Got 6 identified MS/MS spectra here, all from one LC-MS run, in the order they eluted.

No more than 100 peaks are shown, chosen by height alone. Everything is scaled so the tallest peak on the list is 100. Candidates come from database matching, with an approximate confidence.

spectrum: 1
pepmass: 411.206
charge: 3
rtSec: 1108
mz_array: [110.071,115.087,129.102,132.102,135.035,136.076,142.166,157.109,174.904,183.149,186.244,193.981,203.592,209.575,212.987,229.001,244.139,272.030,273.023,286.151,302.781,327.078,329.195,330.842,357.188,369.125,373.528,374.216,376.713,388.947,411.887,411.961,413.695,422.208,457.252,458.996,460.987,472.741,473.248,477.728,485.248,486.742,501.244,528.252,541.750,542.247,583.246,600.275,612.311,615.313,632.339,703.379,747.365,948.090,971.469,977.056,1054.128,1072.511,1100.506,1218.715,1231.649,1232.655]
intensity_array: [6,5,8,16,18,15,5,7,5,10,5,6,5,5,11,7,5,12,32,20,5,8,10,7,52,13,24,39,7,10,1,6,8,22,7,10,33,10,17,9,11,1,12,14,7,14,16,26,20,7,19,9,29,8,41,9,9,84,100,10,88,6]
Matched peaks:
| m/z | ion |
|---|---|
| 1100.506 | b9 |
| 1072.511 | a9 |
| 357.188 | b3 |
| 971.469 | b8 |
| 747.365 | y6 |
| 600.275 | b5 |
| 422.208 | b7^2 |
| 286.151 | b2 |
| 632.339 | y5 |
| 583.246 | b5-17 |
| 132.102 | y1 |
| 542.247 | b9-17^2 |
| 501.244 | int(SRQE) |
| 485.248 | b4 |
| 329.195 | a3 |
| 477.728 | b8-17^2 |
| 413.695 | b7-17^2 |
| 457.252 | a4 |
| 541.750 | b9-18^2 |
| 615.313 | y5-17 |
Peptide: REAQDSRQEL
Match probability: 0.99
Modifications: none

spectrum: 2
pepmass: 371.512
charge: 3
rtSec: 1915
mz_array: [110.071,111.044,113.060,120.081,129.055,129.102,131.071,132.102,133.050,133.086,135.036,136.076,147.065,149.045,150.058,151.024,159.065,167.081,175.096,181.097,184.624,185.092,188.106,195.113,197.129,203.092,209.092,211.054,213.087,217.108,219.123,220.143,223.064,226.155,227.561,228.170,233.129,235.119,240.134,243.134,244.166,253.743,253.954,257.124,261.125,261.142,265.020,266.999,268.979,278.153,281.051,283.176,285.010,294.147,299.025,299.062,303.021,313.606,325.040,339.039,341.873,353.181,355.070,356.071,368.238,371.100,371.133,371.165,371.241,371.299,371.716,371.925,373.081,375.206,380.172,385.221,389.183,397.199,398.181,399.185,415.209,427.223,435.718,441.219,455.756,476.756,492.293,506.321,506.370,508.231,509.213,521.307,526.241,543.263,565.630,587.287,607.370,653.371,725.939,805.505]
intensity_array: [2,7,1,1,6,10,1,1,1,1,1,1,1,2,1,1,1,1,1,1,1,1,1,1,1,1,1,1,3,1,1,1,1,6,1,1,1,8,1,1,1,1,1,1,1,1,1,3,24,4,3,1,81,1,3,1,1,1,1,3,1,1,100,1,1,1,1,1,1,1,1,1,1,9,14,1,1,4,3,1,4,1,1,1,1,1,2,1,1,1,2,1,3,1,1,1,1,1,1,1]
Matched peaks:
| m/z | ion |
|---|---|
| 380.172 | b3-18 |
| 375.206 | y3 |
| 235.119 | b2 |
| 278.153 | y2 |
| 398.181 | b3 |
| 526.241 | b4 |
| 110.071 | immonium H |
| 509.213 | b4-17 |
| 508.231 | b4-18 |
| 136.076 | immonium Y |
| 294.147 | y5^2 |
| 587.287 | y5 |
| 261.125 | y2-17 |
| 150.058 | y1 |
| 217.108 | b2-18 |
| 399.185 | b3 isotope |
| 188.106 | y3^2 |
Peptide: HPYQPDPKM
Match probability: 0.90
Modifications: none

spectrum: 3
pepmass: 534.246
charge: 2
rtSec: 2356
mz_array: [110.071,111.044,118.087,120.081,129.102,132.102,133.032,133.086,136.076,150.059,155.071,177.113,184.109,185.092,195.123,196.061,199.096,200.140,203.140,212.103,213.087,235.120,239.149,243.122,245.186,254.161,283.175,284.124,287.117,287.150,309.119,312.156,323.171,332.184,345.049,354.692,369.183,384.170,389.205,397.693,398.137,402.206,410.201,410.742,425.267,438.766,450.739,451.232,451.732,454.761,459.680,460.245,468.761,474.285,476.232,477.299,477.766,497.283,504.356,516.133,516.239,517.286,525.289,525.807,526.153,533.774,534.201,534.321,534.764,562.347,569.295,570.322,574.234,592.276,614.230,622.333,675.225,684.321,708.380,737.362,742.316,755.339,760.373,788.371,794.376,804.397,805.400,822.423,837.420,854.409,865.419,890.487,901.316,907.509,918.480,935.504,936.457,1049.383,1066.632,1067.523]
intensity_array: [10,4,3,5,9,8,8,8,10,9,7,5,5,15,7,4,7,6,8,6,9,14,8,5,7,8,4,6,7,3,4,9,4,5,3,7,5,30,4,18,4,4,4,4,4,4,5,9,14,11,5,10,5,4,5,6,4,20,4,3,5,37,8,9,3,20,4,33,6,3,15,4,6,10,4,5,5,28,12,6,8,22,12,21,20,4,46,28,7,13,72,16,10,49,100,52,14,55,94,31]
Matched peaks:
| m/z | ion |
|---|---|
| 384.170 | y3 |
| 684.321 | b6 |
| 569.295 | b5 |
| 185.092 | a2 |
| 110.071 | immonium H |
| 150.059 | y1 |
| 213.087 | b2 |
| 742.316 | y6 |
| 287.117 | y2 |
| 614.230 | y5 |
Peptide: DPLKDDPHM
Match probability: 0.90
Modifications: none
Another precursor seems to contribute: RPKDPNNLL (2+, m/z 533.80): y1 132.102, y2 245.186, b2 254.161, b4 497.283, y5 570.322, b6 708.380, b7 822.423, b8 935.504

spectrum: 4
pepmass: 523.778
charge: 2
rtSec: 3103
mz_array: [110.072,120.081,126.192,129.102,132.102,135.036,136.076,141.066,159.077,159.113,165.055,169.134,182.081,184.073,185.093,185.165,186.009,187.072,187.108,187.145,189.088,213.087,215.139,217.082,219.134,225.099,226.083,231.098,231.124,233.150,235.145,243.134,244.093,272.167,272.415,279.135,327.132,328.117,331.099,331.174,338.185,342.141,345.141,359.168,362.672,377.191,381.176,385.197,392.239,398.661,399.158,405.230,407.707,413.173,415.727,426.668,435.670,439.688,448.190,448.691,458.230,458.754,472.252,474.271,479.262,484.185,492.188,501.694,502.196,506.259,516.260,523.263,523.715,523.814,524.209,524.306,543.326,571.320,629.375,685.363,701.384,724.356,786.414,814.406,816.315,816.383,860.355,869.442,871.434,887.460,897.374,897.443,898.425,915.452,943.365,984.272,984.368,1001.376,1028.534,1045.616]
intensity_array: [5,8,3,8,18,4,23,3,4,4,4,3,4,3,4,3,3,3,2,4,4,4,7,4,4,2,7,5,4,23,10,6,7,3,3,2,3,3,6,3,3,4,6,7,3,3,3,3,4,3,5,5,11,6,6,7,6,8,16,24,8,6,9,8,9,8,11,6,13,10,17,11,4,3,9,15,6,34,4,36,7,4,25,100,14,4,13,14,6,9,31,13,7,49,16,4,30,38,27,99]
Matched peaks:
| m/z | ion |
|---|---|
| 814.406 | b7 |
| 915.452 | b8 |
| 685.363 | b6 |
| 571.320 | b5 |
| 786.414 | a7 |
| 233.150 | y2 |
| 132.102 | y1 |
| 897.443 | b8-18 |
| 407.707 | b7^2 |
| 472.252 | b4 |
| 887.460 | a8 |
| 458.230 | b8^2 |
| 215.139 | y2-18 |
| 359.168 | b3 |
| 898.425 | b8-17 |
| 345.141 | int(NET) |
| 543.326 | a5 |
| 342.141 | b3-17 |
| 327.132 | int(NET-18) |
| 331.174 | a3 |
Peptide: SDRIVNETL
Match probability: 0.99
Modifications: none

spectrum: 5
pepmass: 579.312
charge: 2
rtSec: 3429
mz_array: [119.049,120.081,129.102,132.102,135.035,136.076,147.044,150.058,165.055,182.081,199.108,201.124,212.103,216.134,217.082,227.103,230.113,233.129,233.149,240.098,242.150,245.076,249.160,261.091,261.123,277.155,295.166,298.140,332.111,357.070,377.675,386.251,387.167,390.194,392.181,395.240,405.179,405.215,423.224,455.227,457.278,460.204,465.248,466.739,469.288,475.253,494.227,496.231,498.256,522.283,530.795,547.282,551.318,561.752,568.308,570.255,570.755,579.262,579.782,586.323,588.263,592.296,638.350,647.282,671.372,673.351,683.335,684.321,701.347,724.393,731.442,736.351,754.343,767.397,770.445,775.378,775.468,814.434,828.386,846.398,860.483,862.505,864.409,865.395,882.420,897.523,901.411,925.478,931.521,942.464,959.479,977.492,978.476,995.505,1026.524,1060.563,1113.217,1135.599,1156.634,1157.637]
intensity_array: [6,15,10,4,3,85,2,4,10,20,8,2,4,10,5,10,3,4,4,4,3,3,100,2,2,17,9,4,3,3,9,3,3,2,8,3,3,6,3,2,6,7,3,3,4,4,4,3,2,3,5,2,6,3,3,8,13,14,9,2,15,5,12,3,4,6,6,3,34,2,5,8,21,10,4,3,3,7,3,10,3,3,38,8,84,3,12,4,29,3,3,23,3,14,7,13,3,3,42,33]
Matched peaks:
| m/z | ion |
|---|---|
| 931.521 | y9 |
| 1060.563 | y10 |
| 227.103 | b2 |
| 199.108 | a2 |
| 1026.524 | b10 |
| 731.442 | y7 |
| 925.478 | b9 |
| 132.102 | y1 |
| 298.140 | b3 |
| 233.149 | y2 |
| 860.483 | y8 |
Peptide: PEAETRAGLTL
Match probability: 0.90
Modifications: none
Another precursor seems to contribute: YLDESKQLY (2+, m/z 579.79): y1 182.081, b2 277.155, y2 295.166, b3 392.181, y3 423.224, y4 551.318, y5 638.350, b6 736.351, y6 767.397, b7 864.409, y7 882.420, b8 977.492, y8 995.505

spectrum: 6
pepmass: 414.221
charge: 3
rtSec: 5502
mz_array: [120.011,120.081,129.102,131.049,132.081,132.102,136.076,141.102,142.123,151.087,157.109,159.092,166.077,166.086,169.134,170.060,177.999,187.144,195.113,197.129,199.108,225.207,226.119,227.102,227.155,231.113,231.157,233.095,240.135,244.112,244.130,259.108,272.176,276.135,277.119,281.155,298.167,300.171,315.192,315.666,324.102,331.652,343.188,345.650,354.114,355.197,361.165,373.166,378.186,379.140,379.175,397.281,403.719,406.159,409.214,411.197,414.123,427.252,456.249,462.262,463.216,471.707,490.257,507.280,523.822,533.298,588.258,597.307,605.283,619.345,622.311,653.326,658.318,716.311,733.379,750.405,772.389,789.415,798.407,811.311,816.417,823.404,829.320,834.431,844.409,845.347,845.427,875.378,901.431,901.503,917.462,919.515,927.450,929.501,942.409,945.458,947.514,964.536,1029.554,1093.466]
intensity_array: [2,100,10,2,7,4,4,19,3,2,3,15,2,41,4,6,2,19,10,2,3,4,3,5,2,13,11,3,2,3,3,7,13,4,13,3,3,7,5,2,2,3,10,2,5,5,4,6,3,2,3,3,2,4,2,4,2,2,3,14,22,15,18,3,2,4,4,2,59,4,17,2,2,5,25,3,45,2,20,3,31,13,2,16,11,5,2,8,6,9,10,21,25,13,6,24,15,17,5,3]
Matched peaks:
| m/z | ion |
|---|---|
| 120.081 | immonium F |
| 605.283 | b4 |
| 166.086 | y1 |
| 816.417 | b6-18 |
| 733.379 | b5 |
| 919.515 | a7 |
| 490.257 | b3 |
| 834.431 | b6 |
| 159.092 | immonium W |
| 947.514 | b7 |
| 462.262 | a3 |
| 277.119 | y2-17 |
| 929.501 | b7-18 |
| 343.188 | b2 |
| 315.192 | a2 |
| 619.345 | y5-17 |
| 588.258 | b4-17 |
| 276.135 | y2-18 |
| 244.130 | int(DK) |
Peptide: RWFDKTLQF
Match probability: 0.99
Modifications: none

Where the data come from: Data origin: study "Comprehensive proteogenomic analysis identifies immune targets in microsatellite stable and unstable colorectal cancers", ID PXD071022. The biological material was derived from Homo sapiens. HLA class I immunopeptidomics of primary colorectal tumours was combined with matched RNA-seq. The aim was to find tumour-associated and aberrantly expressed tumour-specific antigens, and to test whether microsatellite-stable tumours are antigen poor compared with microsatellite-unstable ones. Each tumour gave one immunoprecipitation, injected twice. Sample conditions: material: primary tumor tissue (large intestine); clinical group: colorectal adenocarcinoma; extract: HLA class I peptides (W6/32 immunoprecipitation). Keep in mind that nobody digested this sample with a protease before measuring it. Instrument = Orbitrap Ascend.